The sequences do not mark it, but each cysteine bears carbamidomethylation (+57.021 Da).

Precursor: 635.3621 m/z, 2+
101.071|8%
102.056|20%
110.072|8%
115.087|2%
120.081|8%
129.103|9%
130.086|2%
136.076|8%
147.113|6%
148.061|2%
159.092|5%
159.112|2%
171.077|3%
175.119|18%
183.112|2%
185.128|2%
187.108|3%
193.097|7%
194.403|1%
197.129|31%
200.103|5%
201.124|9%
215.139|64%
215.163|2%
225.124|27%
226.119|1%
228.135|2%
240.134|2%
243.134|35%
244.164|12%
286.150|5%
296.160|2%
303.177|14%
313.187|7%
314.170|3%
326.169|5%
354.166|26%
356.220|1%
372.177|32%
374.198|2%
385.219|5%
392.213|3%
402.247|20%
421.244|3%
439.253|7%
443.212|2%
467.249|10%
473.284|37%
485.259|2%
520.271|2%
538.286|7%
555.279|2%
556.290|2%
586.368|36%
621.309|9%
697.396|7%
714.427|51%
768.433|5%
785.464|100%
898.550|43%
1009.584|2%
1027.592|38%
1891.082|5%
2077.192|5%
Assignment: ELEIAQLAVQR
Assignment confidence: 0.99
Mods: none | Share of listed intensity explained: 79% | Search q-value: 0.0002 | Precursor neutral mass: 1268.710 Da
Peak annotations:
101.071 → immonium Q
102.056 → a(1)
175.119 → y(1)
185.128 → int IA
200.103 → int AQ
215.139 → a(2)
225.124 → b(2)-H2O
228.135 → int VQ
243.134 → b(2)
286.150 → y(2)-NH3
296.160 → int EIA-H2O
303.177 → y(2)
313.187 → int IAQ
314.170 → int EIA
354.166 → b(3)-H2O
356.220 → int LEI
372.177 → b(3)
385.219 → y(3)-NH3
402.247 → y(3)
467.249 → b(4)-H2O
473.284 → y(4)
485.259 → b(4)
538.286 → b(5)-H2O
586.368 → y(5)
697.396 → y(6)-NH3
714.427 → y(6)
768.433 → y(7)-NH3
785.464 → y(7)
898.550 → y(8)
1009.584 → y(9)-H2O
1027.592 → y(9)

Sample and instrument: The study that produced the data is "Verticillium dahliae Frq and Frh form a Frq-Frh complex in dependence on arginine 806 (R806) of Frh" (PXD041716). The sample originates from Verticillium dahliae JR2. Conditions of this sample: strain: JR2; material: mycelium; medium: simulated xylem medium; time: 2 days; extract: GFP pull-down eluate. The proteins underwent trypsin digestion. The instrument in this experiment was Q Exactive HF. Processing: isotope clusters collapsed and converted to charge 1; other peaks left as measured.